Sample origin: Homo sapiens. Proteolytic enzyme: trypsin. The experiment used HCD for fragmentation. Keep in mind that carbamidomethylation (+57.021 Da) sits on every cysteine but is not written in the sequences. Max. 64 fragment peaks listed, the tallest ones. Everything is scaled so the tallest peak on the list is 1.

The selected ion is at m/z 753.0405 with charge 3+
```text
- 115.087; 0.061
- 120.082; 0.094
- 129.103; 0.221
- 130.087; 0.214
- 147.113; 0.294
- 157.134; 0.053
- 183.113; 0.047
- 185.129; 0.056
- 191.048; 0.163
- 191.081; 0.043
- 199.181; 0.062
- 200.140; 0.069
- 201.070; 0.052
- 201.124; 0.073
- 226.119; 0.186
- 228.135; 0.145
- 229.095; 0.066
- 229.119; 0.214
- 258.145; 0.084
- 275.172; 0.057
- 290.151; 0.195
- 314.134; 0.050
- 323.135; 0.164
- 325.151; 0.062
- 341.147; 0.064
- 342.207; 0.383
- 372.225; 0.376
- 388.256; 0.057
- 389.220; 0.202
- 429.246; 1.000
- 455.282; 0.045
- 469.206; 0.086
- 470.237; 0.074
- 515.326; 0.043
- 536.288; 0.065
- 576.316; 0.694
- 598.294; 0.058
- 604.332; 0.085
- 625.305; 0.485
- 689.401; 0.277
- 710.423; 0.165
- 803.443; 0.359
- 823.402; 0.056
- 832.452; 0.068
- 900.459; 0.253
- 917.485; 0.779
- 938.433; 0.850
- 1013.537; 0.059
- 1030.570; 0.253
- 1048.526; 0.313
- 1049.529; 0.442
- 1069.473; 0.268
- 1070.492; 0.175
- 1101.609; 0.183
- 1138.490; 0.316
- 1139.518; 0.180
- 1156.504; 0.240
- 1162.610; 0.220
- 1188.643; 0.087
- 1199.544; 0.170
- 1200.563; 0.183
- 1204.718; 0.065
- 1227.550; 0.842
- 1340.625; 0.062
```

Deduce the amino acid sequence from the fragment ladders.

The precursor appears at m/z 753.0405 with charge 3+; its neutral mass is 2256.100 Da.

y ladder (C-terminus first), start = water + proton (19.018):
y1 147.113: +128.095 = K
y2 275.172: +128.059 = Q
y3 372.225: +97.053 = P
y4 429.246: +57.021 = G
y5 576.316: +147.070 = F
y6 689.401: +113.085 = L/I
y7 803.443: +114.042 = N
y8 917.485: +114.042 = N
y9 1030.570: +113.085 = L/I
y10 1101.609: +71.039 = A
y11 1188.643: +87.034 = S
Gap from the last y ion to MH+: 1068.46 = a gap that this step does not resolve

b-ion ladder, read starting at the N-terminus, from a single proton (1.007):
b 341.147: +340.140 = a gap that this step does not resolve
b 469.206: +128.059 = Q
b 625.305: +156.099 = R
b 823.402: +198.097 = a gap that may be P + T (this step gives no order)
b 938.433: +115.031 = D
b 1069.473: +131.040 = M
b 1156.504: +87.031 = S
b 1227.550: +71.046 = A
b 1340.625: +113.075 = L/I

So far the sequence reads <gap 340.140>QR<gap 198.097>DMSALNNLFGPQK, with masses in place of the unread parts. Each L may be isoleucine.

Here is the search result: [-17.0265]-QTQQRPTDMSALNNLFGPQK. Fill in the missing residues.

Gap 340.140 -> [-17.0265]-QTQ (340.138)
Gap 198.097 -> PT (198.100)
Its calculated mass is 2256.096 Da, and the precursor gives 2256.100.

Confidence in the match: 99%
What each peak is: 120.08 -> immonium F, 129.10 -> y1-H2O+, 130.09 -> y1-NH3+, 147.11 -> y1+, 157.13 -> int. AL-CO, 185.13 -> int. AL, 200.14 -> int. LN-CO, 226.12 -> int. PQ, 228.14 -> int. LN, 229.10 -> int. NN, 258.15 -> y2-NH3+, 275.17 -> y2+, 314.13 -> int. PTD, 323.14 -> b3-H2O+, 341.15 -> b3+, 372.23 -> y3+, 429.25 -> y4+, 469.21 -> b4+, 470.24 -> int. RPTD, 576.32 -> y5+, 625.31 -> b5+, 689.40 -> y6+, 803.44 -> y7+, 823.40 -> b7+, 900.46 -> y8-NH3+, 917.49 -> y8+, 938.43 -> b8+, 1013.54 -> y9-NH3+, 1030.57 -> y9+, 1069.47 -> b9+, 1101.61 -> y10+, 1138.49 -> b10-H2O+, 1156.50 -> b10+, 1188.64 -> y11+, 1199.54 -> a11+, 1227.55 -> b11+, 1340.63 -> b12+